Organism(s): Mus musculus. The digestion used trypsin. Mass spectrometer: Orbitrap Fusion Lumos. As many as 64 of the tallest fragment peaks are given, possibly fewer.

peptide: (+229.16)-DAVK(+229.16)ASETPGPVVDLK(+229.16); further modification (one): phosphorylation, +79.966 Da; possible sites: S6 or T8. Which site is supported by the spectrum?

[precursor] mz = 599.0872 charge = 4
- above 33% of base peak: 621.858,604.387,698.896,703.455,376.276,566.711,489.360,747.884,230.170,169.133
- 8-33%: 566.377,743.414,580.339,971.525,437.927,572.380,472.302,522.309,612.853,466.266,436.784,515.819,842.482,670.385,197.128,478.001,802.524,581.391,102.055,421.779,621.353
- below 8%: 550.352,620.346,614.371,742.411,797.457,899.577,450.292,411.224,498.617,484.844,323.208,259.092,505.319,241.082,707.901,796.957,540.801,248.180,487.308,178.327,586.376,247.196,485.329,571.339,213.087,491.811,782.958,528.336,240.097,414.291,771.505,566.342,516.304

The answer is T8, corresponding to (+229.16)-DAVK(+229.16)ASET(+79.97)PGPVVDLK(+229.16). A modification at T8 accounts for b6^2+ at 515.819 and b7^2+ at 580.339, whereas one at S6 does not.

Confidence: almost certain, 98%
Peaks accounted for:
- y1, 376.276
- y2, 489.360
- y3, 604.387
- y4, 703.455
- y5, 802.524
- y6, 899.577
- y6^2+, 450.292
- b4^2+, 436.784
- b5^2+, 472.302
- b6^2+, 515.819
- b7^2+, 580.339
- b10^2+, 747.884
- y3-H2O, 586.376
- b7-H2O^2+, 571.339
- b8-H3PO4^2+, 621.858
- b9-H3PO4^2+, 670.385
- b10-H3PO4^2+, 698.896
- b12-H3PO4^2+, 796.957
- a3, 487.308
- int(PV-CO), 169.133
- int(PV), 197.128
- int(PVVD), 411.224
- imm. E, 102.055
- tag ion, 230.170
- b12-H3PO4^2+ isotope, 797.457